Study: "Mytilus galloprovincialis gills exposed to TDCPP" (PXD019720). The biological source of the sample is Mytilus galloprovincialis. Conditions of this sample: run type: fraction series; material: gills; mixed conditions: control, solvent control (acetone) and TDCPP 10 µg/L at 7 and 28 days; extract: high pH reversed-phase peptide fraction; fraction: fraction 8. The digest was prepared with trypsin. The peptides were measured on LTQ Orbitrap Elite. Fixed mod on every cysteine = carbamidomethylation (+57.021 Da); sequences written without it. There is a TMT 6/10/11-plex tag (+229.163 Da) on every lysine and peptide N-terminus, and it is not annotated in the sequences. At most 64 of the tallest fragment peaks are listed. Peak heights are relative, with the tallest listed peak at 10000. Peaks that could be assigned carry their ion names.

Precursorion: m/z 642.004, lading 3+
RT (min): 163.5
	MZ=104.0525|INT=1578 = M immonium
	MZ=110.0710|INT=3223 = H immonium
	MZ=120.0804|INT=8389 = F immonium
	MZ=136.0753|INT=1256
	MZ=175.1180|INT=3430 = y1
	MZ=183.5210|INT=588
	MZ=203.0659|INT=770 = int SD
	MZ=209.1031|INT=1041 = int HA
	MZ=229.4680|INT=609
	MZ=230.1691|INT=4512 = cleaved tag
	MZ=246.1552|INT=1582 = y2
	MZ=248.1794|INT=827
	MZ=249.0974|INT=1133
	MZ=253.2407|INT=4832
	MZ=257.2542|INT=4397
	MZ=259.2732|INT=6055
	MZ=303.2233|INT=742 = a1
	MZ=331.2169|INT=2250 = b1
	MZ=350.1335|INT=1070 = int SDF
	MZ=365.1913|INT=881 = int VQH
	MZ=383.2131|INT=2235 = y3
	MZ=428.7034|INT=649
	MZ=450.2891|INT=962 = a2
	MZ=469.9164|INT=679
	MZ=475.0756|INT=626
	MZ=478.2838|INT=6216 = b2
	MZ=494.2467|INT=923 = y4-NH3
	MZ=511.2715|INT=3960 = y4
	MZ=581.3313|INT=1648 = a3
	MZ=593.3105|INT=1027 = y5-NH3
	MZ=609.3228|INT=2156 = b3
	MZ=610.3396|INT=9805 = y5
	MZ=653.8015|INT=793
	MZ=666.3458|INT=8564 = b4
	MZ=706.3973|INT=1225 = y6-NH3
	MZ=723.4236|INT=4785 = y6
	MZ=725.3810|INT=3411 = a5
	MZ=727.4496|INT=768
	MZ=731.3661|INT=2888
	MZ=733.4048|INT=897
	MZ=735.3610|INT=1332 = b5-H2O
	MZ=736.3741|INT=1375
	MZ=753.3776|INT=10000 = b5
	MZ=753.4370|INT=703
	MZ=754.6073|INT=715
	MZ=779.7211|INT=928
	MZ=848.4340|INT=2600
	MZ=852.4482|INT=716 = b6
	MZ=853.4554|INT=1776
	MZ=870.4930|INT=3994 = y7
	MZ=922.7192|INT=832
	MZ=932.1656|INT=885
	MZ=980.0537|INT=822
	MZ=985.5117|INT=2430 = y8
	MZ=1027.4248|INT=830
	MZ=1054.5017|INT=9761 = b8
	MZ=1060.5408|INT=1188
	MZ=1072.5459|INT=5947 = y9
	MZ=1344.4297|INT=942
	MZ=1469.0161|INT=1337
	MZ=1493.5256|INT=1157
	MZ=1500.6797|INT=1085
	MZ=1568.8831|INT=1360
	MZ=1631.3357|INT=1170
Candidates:
- TFMGSVSDFIVQHAR | 99%
Calculated mass: 1922.9876 Da; Cleavages seen: 14 of 14; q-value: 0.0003; Source protein: UspA domain-containing protein (MGAL_10B067044, A0A8B6GA85); Residues: 138-152; Measured neutral mass: 1922.990 Da; Order not shown by the fragments: none